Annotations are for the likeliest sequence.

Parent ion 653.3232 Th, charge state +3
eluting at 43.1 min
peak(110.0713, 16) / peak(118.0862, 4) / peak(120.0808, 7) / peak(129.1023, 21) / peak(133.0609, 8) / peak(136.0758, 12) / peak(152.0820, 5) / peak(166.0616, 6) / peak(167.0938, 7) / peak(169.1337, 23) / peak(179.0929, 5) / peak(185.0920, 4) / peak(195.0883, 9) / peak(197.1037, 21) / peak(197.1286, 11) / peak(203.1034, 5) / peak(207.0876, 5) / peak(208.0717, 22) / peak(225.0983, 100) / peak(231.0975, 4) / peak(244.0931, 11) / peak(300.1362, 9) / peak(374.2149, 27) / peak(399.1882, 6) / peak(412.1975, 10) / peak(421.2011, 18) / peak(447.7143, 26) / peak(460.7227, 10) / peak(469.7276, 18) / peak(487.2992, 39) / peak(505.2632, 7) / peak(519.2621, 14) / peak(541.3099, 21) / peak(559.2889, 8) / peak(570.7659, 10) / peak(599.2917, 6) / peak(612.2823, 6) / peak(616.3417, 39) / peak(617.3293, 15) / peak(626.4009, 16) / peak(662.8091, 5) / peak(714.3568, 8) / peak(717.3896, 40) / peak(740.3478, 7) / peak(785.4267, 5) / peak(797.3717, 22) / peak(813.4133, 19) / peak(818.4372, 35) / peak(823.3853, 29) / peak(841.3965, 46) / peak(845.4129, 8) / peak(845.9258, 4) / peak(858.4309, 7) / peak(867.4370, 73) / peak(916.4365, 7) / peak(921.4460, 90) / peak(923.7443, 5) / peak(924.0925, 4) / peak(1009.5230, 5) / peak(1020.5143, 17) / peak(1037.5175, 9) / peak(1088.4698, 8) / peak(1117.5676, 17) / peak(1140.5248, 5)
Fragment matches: 374.2149 [y4+] | 487.2992 [y5+] | 616.3417 [y6+] | 717.3896 [y7+] | 818.4372 [y8+] | 921.4460 [y9+] | 1020.5143 [y10+] | 1117.5676 [y11+] | 559.2889 [y11++] | 867.4370 [y16++] | 225.0983 [b2+] | 740.3478 [b6+] | 841.3965 [b7+] | 421.2011 [b7++] | 469.7276 [b8++] | 1037.5175 [b9+] | 519.2621 [b9++] | 1140.5248 [b10+] | 570.7659 [b10++] | 858.4309 [y16-H2O++] | 207.0876 [b2-H2O+] | 823.3853 [b7-H2O+] | 412.1975 [b7-H2O++] | 460.7227 [b8-H2O++] | 612.2823 [b11-H2O++] | 662.8091 [b12-H2O++] | 197.1037 [a2+] | 1009.5230 [a9+] | 169.1337 [internal PV-CO] | 185.0920 [internal TT-H2O] | 197.1286 [internal PV] | 203.1034 [internal TT] | 231.0975 [internal TE] | 300.1362 [internal PVC] | 714.3568 [internal PRDFTP] | 110.0713 [imm. H] | 120.0808 [imm. F]
Ranking:
- SHPRDFTPVCTTELGRAA: very strong, 99%
PTMs: none
Theoretical neutral mass: 1956.9476 Da
Precursor mass error: +0.1 ppm
Cleavages seen: 10 of 17
Source protein: Peroxiredoxin-6 (PRDX6, P30041)
Measured neutral mass: 1956.948 Da
Order not fixed by the main ion series: S1-H2, P3-F6, G15-A18

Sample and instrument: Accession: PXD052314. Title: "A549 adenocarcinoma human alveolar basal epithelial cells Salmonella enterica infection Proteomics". The study's record names Escherichia coli and Homo sapiens. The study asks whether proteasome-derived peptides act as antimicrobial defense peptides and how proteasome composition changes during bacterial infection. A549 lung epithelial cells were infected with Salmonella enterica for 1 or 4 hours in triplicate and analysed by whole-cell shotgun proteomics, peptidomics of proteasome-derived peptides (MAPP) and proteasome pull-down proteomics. Recorded for this sample: strain: A549; material: cells. Digestion: none; peptides measured without protease treatment. Tandem mass spectra were obtained on Orbitrap Exploris 480 by means of HCD fragmentation.